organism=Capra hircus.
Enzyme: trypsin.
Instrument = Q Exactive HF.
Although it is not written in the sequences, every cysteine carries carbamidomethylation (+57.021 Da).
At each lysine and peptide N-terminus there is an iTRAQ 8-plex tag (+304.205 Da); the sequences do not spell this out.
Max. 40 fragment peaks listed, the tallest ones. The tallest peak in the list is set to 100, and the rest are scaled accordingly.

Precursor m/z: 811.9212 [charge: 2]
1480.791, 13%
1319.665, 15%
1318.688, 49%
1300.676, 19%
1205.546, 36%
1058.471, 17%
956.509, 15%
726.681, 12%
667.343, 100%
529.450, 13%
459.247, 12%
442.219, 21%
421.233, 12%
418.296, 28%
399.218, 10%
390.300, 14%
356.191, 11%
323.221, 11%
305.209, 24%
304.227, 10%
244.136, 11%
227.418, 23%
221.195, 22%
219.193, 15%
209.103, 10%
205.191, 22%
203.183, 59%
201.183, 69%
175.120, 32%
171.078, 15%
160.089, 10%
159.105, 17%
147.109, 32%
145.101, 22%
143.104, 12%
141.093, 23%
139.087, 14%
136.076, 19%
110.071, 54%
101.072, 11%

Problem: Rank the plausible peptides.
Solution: IFFEDHAHFR - 0.95

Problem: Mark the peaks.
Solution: 175.120 y1+ +R; 459.247 y3+ +HF; 667.343 y5+ +HA; 1058.471 y8+ +FED; 1205.546 y9+ +F; 418.296 b1+ +I; 956.509 b5+; 442.219 y3-NH3+; 390.300 a1+; 110.071 immonium H

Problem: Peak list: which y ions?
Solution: y1, y3, y5, y8 and y9.